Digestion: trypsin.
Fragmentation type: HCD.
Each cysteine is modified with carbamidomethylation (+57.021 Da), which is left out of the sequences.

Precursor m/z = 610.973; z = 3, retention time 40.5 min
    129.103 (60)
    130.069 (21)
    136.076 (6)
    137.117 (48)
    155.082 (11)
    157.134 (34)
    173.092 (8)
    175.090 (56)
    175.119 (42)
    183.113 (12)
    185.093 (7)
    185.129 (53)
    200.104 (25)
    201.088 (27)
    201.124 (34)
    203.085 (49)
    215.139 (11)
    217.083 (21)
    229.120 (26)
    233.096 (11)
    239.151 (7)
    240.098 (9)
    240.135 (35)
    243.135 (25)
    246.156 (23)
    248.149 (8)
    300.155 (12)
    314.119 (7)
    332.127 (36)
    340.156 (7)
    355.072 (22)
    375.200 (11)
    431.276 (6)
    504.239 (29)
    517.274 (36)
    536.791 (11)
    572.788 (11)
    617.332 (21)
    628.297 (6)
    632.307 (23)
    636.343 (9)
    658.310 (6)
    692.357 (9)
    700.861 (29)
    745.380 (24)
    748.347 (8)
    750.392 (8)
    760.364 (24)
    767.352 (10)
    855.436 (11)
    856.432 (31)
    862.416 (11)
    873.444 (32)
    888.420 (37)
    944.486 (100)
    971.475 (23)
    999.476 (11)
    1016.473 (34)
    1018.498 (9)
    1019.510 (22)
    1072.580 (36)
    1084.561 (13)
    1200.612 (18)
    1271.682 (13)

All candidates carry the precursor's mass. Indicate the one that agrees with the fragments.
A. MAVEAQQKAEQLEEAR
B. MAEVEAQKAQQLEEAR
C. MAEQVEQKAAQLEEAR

Answer: B, MAEVEAQKAQQLEEAR.

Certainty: confident
Annotation:
175.119 → y1
246.156 → y2
375.200 → y3
504.239 → y4
617.332 → y5
745.380 → y6
873.444 → y7
944.486 → y8
1072.580 → y9
536.791 → y9(2+)
1271.682 → y11
636.343 → y11(2+)
700.861 → y12(2+)
750.392 → y13(2+)
203.085 → b2
332.127 → b3
300.155 → y5-H2O(2+)
855.436 → y7-H2O
856.432 → y7-NH3
692.357 → y12-NH3(2+)
314.119 → b3-H2O
175.090 → a2
173.092 → int AE-CO
200.104 → int AQ
201.088 → int AE
201.124 → int EV-CO
215.139 → int LE-CO
229.120 → int EV
243.135 → int LE